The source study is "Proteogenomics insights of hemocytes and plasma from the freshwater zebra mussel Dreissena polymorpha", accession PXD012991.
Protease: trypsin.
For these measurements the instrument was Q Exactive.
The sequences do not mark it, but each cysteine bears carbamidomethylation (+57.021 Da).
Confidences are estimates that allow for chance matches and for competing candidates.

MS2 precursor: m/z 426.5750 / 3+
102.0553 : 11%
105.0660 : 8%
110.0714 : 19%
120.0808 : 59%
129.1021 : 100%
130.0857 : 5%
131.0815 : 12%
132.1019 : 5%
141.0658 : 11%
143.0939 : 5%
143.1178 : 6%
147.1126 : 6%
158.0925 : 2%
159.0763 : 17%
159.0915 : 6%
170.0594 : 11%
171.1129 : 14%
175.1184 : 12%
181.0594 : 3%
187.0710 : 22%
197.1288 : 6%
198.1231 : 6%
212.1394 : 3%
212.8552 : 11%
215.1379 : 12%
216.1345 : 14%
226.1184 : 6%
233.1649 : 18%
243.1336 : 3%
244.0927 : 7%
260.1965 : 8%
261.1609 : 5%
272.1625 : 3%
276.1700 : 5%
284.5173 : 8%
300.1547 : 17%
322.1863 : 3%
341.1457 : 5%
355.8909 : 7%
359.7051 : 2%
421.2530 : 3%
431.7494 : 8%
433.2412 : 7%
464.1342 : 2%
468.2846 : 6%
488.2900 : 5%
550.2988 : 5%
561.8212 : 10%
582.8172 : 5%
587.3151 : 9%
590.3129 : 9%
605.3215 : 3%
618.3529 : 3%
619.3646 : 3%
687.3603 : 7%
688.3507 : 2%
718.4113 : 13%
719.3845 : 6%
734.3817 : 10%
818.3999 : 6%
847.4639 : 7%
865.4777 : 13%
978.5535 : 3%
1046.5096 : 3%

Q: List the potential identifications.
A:
1) LGELFKDQSKL (0.99)

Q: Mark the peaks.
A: {"immonium F": 120.0808, "b3": 300.1547, "b2": 171.1129, "y6": 718.4113, "y7": 865.4777, "immonium E": 102.0553, "y5": 590.3129, "y2": 260.1965, "y7(2+)": 433.2412, "y7-H2O": 847.4639, "a2": 143.1178, "y10(2+)": 582.8172, "y1": 132.1019, "y8": 978.5535, "a3": 272.1625, "y6(2+)": 359.7051}

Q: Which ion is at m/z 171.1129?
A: Ion: b2. m/z: 171.1129. Corresponds to the first 2 residues (LG), charge 1+.